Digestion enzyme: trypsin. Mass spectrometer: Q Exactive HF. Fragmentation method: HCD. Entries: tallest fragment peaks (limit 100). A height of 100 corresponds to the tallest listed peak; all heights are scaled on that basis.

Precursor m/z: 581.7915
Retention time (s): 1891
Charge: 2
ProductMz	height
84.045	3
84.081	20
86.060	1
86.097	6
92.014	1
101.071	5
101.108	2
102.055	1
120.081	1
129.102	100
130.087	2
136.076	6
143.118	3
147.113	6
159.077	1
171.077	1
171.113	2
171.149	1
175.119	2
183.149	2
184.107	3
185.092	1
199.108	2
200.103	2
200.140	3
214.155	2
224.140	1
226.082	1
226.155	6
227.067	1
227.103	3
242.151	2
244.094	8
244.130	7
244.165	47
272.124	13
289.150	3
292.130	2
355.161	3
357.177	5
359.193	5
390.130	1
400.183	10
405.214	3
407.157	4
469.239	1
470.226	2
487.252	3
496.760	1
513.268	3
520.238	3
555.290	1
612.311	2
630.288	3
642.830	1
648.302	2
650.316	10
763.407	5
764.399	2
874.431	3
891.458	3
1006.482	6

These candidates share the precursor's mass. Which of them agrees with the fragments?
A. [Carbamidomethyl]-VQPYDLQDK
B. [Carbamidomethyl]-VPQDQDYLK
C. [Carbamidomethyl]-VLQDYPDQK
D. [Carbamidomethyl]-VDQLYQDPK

Option D. Matched ions (b and y): 2 for A, 2 for B, 6 for C and 11 for D.

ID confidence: 0.90
Assignments:
- 84.045: immonium Q-NH3
- 84.081: immonium K-NH3
- 86.097: immonium L/I
- 101.071: immonium Q
- 101.108: immonium K
- 129.102: a1
- 130.087: y1-NH3
- 136.076: immonium Y
- 147.113: y1
- 214.155: internal-QL-CO
- 226.155: y2-H2O
- 242.151: internal-QL
- 244.094: internal-DQ
- 244.130: y4++
- 244.165: y2
- 272.124: b2
- 292.130: internal-YQ
- 357.177: internal-DQL
- 359.193: y3
- 400.183: b3
- 405.214: internal-QLY
- 407.157: internal-YQD
- 469.239: y4-H2O
- 470.226: y4-NH3
- 487.252: y4
- 513.268: b4
- 520.238: internal-DQLY
- 650.316: y5
- 874.431: y7-NH3
- 891.458: y7
- 1006.482: y8